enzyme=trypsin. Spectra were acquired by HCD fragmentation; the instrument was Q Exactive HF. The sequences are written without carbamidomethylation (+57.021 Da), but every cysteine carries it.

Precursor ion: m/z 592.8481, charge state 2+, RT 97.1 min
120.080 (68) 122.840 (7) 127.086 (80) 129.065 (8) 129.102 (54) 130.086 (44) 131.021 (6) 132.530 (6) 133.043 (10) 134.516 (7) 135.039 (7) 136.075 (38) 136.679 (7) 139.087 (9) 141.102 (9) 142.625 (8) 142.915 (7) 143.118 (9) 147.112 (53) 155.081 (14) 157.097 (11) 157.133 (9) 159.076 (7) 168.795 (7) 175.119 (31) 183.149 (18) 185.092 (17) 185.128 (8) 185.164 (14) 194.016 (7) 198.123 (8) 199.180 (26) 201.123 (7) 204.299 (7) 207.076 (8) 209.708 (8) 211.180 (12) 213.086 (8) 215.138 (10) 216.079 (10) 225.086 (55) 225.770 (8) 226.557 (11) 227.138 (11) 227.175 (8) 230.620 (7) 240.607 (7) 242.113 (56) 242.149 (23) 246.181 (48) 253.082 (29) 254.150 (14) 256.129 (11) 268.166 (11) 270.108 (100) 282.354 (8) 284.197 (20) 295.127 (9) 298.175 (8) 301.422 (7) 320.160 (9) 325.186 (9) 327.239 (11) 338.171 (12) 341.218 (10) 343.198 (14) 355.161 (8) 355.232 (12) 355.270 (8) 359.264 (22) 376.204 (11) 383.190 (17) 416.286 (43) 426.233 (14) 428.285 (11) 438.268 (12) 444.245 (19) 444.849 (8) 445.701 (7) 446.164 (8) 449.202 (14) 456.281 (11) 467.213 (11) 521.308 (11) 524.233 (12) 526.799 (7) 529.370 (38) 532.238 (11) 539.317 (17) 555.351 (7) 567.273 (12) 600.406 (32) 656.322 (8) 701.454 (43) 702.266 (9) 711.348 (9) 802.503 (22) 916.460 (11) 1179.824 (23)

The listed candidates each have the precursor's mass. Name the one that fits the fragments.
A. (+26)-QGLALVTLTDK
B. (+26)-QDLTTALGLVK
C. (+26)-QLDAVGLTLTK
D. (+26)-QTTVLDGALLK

(+26)-QDLTTALGLVK (B).

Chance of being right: 0.90
Interpreted peaks:
- 127.086: a1
- 129.102: y1-H2O
- 130.086: y1-NH3
- 147.112: y1
- 155.081: b1
- 242.113: a2
- 242.149: internal-ALG
- 246.181: y2
- 253.082: b2-NH3
- 270.108: b2
- 284.197: internal-LGL
- 343.198: internal-TALG
- 355.232: internal-ALGL
- 359.264: y3
- 383.190: b3
- 416.286: y4
- 467.213: b4-NH3
- 529.370: y5
- 567.273: b5-H2O
- 600.406: y6
- 656.322: b6
- 701.454: y7
- 802.503: y8